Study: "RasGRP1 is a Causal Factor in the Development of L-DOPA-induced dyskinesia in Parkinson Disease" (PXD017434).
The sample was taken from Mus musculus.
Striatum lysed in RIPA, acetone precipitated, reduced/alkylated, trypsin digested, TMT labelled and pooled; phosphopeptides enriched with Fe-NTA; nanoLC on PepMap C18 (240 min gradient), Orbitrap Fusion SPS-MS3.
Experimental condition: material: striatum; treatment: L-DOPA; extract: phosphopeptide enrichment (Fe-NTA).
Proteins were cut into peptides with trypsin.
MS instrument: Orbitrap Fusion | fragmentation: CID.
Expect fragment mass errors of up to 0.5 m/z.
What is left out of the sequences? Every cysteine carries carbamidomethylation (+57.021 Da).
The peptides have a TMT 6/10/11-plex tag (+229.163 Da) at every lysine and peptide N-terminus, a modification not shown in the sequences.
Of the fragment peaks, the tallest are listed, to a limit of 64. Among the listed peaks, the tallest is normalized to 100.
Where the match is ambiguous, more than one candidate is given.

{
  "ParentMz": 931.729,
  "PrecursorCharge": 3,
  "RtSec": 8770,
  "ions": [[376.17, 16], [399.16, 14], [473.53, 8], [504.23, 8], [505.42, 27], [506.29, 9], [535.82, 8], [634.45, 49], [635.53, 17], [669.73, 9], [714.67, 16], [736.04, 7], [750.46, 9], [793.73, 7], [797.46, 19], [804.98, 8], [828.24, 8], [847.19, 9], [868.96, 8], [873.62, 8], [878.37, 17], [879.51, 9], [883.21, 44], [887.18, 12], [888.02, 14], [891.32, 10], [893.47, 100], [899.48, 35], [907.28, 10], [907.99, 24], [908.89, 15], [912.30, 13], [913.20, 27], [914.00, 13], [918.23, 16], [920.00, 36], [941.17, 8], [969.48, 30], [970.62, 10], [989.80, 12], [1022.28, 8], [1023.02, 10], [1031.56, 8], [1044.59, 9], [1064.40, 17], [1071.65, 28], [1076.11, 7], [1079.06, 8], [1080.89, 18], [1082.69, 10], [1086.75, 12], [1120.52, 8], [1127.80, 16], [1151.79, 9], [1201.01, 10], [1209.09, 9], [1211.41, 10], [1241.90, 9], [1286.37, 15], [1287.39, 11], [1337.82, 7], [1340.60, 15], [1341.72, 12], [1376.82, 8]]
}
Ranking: {"FEDEGAGFEES(ph)SETGDYEEK": 0.50, "FEDEGAGFEESS(ph)ETGDYEEK": 0.40, "FEDEGAGFEESSET(ph)GDYEEK": 0.10}
The peaks do not settle the modification site.
Source protein: Microtubule-associated protein 1B (Map1b, P14873)
Location: 923-942
Organism: Mus musculus
Measured neutral mass: 2792.165 Da
Labelled peaks for the leading candidate: 376.17 y1 | 505.42 y2 | 535.82 y7^2 | 634.45 y3 | 635.53 y3+i | 750.46 b4 | 797.46 y4 | 878.37 b6 | 879.51 b6+i | 899.48 precursor-H3PO4^3 | 912.30 y5 | 913.20 b14^2 | 969.48 y6 | 970.62 y6+i | 1022.28 y16^2 | 1031.56 b17-H3PO4^2 | 1071.65 b17-H2O^2 | 1080.89 b17^2 | 1082.69 b8 | 1209.09 y19^2 | 1211.41 b9 | 1286.37 y9 | 1287.39 y9+i | 1340.60 b10 | 1341.72 b10+i